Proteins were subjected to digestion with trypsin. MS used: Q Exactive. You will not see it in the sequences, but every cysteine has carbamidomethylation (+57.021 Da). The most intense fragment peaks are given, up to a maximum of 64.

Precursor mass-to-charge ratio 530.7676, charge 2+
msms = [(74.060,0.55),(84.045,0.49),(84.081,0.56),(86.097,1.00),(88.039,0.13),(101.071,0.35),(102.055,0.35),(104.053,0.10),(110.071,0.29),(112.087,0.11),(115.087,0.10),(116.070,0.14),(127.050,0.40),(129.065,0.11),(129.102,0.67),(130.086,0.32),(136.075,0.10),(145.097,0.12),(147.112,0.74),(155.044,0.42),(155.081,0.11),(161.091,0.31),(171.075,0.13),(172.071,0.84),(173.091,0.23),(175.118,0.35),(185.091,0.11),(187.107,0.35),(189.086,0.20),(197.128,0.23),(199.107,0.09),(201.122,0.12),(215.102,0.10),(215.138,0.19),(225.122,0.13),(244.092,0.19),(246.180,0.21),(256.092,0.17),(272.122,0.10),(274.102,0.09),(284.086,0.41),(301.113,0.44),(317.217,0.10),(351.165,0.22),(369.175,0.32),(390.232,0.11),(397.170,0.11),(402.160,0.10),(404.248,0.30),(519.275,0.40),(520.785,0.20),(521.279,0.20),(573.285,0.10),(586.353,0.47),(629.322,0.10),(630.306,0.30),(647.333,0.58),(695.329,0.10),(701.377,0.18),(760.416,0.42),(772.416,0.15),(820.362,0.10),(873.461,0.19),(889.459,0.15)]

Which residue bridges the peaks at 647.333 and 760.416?
Peak-to-peak difference 113.083; matches leucine or isoleucine (L/I), residue mass 113.084.

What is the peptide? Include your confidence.
1. GNELQASDVK [secure, 99%]

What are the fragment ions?
84.05: immonium E-H2O | 84.08: immonium K-NH3 | 86.10: immonium L/I | 88.04: immonium D | 101.07: immonium Q | 102.06: immonium E | 129.10: y1-H2O | 130.09: y1-NH3 | 147.11: y1 | 155.04: b2-NH3 | 172.07: b2 | 246.18: y2 | 256.09: internal ASD-H2O | 274.10: internal ASD | 284.09: b3-NH3 | 301.11: b3 | 397.17: b4-NH3 | 402.16: internal QASD | 519.28: y5 | 629.32: y6-H2O | 630.31: y6-NH3 | 647.33: y6 | 760.42: y7 | 889.46: y8

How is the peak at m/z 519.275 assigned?
Peak m/z 519.275 -> y5: the last 5 residues (ASDVK), charge 1+.

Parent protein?
NACHT domain-containing protein (A0A671WAR5), residues 1291 to 1300 (shared; other genes: 8).

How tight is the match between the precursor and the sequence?
Error +0.9 ppm vs. calculated m/z 530.7671.